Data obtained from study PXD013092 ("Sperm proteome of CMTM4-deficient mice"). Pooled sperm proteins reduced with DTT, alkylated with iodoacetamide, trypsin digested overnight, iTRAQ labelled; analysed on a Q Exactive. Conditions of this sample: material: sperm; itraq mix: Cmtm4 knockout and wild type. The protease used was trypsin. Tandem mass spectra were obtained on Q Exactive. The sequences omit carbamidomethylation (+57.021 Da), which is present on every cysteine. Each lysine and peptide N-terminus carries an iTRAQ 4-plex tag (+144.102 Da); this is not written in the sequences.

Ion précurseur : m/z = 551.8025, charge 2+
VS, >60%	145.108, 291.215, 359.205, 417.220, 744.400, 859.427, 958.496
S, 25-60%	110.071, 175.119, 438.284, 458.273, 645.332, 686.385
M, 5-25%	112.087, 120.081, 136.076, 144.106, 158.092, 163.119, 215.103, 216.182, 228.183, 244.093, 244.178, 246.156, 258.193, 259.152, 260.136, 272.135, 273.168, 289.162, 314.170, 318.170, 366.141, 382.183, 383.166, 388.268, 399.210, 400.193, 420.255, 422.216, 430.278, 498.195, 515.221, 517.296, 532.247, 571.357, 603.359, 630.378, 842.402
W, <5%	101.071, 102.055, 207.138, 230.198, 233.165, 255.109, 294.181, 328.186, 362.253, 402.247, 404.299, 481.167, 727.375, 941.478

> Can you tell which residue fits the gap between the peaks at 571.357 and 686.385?
The observed gap, 115.028, agrees with the residue mass of aspartate (D), 115.027.

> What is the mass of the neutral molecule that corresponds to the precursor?
In daltons, 1101.590, from (m/z − 1.00728) × 2.

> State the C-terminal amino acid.
R (arginine).

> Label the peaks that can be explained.
y1 +R = 175.119, y2 +N = 289.162, y3 +Q = 417.220, y4 +D = 532.247, y5 +I = 645.332, y6 +V = 744.400, y7 +D = 859.427, b1 +V = 244.178, b2 +D = 359.205, b3 +V = 458.273, b4 +I = 571.357, b5 +D = 686.385, y1-NH3 = 158.092, y2-NH3 = 272.135, y3-H2O = 399.210, y3-NH3 = 400.193, y4-NH3 = 515.221, y6-NH3 = 727.375, y7-NH3 = 842.402, a1 = 216.182, a3 = 430.278, int(DV) = 215.103, int(DQ) = 244.093, int(DVI) = 328.186, immonium Q = 101.071, immonium R-NH3 = 112.087, tag ion = 145.108

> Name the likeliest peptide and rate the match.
{"VDVIDQNR": 0.99}

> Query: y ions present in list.
y1, y2, y3, y4, y5, y6 and y7.

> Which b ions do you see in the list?
b1, b2, b3, b4 and b5.